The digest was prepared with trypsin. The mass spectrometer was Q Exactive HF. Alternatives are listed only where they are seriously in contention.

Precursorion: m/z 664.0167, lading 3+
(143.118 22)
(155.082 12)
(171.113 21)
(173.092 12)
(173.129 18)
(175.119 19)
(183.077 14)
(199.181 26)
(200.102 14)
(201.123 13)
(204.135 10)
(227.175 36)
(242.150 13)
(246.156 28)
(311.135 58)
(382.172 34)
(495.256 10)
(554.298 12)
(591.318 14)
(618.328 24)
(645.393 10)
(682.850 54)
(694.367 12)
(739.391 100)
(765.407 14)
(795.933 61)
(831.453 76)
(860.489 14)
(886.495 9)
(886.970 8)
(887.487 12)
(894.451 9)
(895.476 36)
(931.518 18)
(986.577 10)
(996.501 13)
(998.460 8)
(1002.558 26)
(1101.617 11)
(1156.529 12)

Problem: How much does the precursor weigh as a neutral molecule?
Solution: Using (m/z − 1.00728) × 3, the mass is 1989.028 Da.

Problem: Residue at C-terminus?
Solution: Arginine (R).

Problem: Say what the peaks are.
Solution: y1 +R 175.119, y2 +A 246.156, y9++ 554.298, y10++ +Q 618.328, y11++ +E 682.850, y12++ +L 739.391, y13++ +L 795.933, y14++ +A 831.453, y15++ +Q 895.476, y15-NH3++ 886.970, b2-H2O 183.077, b3-H2O 311.135, b4-H2O 382.172, b5-H2O 495.256, a2 173.092, internal LL-CO 199.181, internal AQ 200.102, internal LL 227.175, internal QL 242.150

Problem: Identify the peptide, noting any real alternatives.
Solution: EAQALLEQYRAQLTEAR
Chance of being right: 0.99
Competing matches: none in contention

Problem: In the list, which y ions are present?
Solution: y1, y2, y9, y10, y11, y12, y13, y14 and y15.

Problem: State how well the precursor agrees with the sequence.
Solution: The calculated m/z comes out at 664.0166, for an error of +0.2 ppm.

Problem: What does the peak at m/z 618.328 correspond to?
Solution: Ion: y10++. m/z: 618.328. Corresponds to the last 10 residues (QYRAQLTEAR), charge 2+.